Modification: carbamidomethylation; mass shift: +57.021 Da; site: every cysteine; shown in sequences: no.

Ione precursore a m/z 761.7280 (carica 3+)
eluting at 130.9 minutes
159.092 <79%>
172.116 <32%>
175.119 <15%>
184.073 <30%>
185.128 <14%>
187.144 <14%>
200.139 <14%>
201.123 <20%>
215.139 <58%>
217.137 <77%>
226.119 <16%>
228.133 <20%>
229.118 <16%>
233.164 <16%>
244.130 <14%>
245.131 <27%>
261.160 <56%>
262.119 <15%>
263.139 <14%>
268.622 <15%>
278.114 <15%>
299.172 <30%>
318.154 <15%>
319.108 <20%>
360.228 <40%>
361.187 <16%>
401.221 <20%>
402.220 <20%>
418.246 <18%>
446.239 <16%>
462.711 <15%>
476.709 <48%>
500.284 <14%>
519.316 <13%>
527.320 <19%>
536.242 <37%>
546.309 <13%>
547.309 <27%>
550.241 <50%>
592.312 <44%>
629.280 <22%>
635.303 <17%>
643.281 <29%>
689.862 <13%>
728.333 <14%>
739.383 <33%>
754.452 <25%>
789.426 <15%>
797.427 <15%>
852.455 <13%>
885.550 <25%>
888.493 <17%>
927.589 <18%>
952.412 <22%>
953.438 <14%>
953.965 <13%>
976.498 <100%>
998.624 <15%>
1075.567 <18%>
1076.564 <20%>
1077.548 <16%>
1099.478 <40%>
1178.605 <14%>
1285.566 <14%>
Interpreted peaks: 885.550 y8; 998.624 y9; 536.242 b5; 268.622 b5 2+; 635.303 b6; 318.154 b6 2+; 952.412 b9; 476.709 b9 2+; 1099.478 b10; 550.241 b10 2+; 1285.566 b11; 643.281 b11 2+; 728.333 b13 2+; 1076.564 b19 2+; 953.965 b17-H2O 2+; 262.119 int GFG; 159.092 immonium W
Match: HGFGHVMGEFWLGLDKINLL
Reliability: 0.90
Modifications: none
Elemental formula: C108H159N27O26S
Organism: Nematostella vectensis
Precursor neutral mass: 2282.162 Da
Residues whose order the peaks leave open: H1-H5, M7-E9, L14-L19

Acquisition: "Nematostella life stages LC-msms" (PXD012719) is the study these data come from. The analysed material came from Nematostella vectensis. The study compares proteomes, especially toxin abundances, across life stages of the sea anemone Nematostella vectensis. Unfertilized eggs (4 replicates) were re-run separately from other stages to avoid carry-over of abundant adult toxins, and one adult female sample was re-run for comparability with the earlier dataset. The proteins had been digested by trypsin. Spectra were recorded on Q Exactive using HCD fragmentation.